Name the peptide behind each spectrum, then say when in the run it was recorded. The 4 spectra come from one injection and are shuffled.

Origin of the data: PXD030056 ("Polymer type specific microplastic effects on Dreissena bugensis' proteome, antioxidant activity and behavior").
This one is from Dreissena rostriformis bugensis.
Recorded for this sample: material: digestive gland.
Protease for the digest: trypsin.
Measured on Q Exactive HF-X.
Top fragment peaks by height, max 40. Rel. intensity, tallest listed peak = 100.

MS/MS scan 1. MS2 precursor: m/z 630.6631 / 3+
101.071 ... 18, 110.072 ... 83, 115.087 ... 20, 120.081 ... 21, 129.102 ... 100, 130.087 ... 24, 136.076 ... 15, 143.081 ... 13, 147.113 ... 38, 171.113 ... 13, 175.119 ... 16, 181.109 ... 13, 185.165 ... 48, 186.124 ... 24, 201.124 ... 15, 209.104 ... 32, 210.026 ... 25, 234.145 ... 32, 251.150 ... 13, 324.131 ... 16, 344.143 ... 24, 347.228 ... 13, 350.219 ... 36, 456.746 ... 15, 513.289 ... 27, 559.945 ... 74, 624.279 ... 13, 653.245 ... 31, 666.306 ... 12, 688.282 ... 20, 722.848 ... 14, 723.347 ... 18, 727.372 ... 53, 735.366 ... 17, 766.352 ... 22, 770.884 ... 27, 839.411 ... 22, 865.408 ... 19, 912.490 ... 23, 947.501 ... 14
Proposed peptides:
1) VIHADVDDLGKGGHELSK (99%)
Labelled peaks: y1 147.113, y2 234.145, y3 347.228, y7 727.372, y9 912.490, y9^2+ 456.746, y10^2+ 513.289, y14^2+ 735.366, y15^2+ 770.884, y16^2+ 839.411, y16^3+ 559.945, b3 350.219, b8 865.408, y1-H2O 129.102, y1-NH3 130.087, a2 185.165, LG internal 171.113, HA-CO internal 181.109, GK internal 186.124, LS internal 201.124, HA internal 209.104, IH internal 251.150, HAD internal 324.131, DDL internal 344.143, immonium H 110.072
tR = 66.1 min

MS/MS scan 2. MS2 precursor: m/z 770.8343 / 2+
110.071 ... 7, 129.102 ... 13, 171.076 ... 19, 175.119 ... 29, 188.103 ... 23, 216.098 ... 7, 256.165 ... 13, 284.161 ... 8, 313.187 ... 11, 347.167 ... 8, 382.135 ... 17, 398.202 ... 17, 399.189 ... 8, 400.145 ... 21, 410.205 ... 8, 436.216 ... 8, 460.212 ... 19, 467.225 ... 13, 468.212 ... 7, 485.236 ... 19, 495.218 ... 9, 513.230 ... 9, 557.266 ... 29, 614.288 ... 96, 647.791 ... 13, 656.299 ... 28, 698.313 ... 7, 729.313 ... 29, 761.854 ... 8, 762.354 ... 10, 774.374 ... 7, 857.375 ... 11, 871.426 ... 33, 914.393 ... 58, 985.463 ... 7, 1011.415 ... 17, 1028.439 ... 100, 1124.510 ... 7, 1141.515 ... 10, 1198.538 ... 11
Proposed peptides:
1) DGGP(ox)GINGQDGPP(ox)GDR (90%)
Labelled peaks: y1 175.119, y3 347.167, y4 460.212, y5 557.266, y6 614.288, y7 729.313, y8 857.375, y9 914.393, y10 1028.439, y11 1141.515, y12 1198.538, y13^2+ 656.299, b5 400.145, b6 513.230, y10-NH3 1011.415, y13-NH3^2+ 647.791, b5-H2O 382.135, b6-H2O 495.218, a6 485.236, GP(ox) internal 171.076, P(ox)GI internal 284.161, P(ox)GIN internal 398.202
tR = 39.1 min

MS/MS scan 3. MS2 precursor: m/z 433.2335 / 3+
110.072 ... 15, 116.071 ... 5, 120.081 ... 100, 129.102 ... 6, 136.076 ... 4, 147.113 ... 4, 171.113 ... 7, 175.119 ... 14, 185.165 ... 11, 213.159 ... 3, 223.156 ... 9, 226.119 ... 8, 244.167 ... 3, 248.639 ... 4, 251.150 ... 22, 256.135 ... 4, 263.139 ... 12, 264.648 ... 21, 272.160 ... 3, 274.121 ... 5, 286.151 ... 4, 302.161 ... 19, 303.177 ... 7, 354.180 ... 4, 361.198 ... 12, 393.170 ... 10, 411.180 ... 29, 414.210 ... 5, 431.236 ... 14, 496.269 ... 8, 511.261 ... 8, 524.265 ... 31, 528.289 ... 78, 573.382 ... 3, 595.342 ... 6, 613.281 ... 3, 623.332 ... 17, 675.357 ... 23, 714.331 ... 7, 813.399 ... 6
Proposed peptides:
1) HLC(cam)LVFPQQR (99%)
Labelled peaks: y1 175.119, y2 303.177, y3 431.236, y4 528.289, y4^2+ 264.648, y5 675.357, b2 251.150, b3 411.180, b4 524.265, b5 623.332, y2-NH3 286.151, y3-NH3 414.210, y4-NH3 511.261, y4-NH3^2+ 256.135, b3-H2O 393.170, a2 223.156, a4 496.269, a5 595.342, LV-CO internal 185.165, LV internal 213.159, PQ internal 226.119, LC(cam) internal 274.121, PQQ internal 354.180, immonium H 110.072, immonium F 120.081
tR = 74.9 min

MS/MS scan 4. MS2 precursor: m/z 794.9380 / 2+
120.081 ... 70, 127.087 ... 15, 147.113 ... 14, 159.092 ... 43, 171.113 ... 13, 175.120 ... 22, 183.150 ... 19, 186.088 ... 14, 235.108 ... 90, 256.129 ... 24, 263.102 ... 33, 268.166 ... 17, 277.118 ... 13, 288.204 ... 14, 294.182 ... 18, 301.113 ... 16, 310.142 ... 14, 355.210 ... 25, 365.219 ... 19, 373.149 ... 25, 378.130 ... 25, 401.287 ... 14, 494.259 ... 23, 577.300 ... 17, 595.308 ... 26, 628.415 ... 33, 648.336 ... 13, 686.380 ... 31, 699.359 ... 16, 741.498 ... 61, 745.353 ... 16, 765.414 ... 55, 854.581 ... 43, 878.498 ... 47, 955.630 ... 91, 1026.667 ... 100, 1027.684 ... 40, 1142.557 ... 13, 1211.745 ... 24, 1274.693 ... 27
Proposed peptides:
1) DFDGQATLLNLLLR (99%)
Labelled peaks: y1 175.120, y2 288.204, y3 401.287, y5 628.415, y6 741.498, y7 854.581, y8 955.630, y9 1026.667, y11 1211.745, b2 263.102, b3 378.130, a2 235.108, GQ internal 186.088, DGQ internal 301.113, immonium F 120.081
tR = 180.7 min